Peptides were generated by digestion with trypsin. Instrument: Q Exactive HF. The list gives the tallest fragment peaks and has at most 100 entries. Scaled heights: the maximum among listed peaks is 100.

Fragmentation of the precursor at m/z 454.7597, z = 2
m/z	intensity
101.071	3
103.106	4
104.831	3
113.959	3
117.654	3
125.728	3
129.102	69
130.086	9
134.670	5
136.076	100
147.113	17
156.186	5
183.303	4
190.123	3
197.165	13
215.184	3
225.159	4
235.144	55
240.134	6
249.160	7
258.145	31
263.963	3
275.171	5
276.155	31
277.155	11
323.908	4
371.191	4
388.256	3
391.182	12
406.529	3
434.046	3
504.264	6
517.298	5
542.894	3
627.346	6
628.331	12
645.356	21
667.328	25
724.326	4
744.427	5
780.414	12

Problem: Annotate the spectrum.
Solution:
- 147.113: y1
- 276.155: y2
- 391.182: y3
- 504.264: y4
- 667.328: y5
- 780.414: y6
- 129.102: y1-H2O
- 130.086: y1-NH3
- 258.145: y2-H2O
- 225.159: b2-NH3
- 249.160: int(IY-CO)
- 277.155: int(IY)
- 136.076: immonium Y

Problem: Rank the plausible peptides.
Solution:
1. KIYLDEK | almost certain
Likely also present: YVQELQK (2+), giving y2 275.171, y3 388.256, y4 517.298, y5 645.356, y6 744.427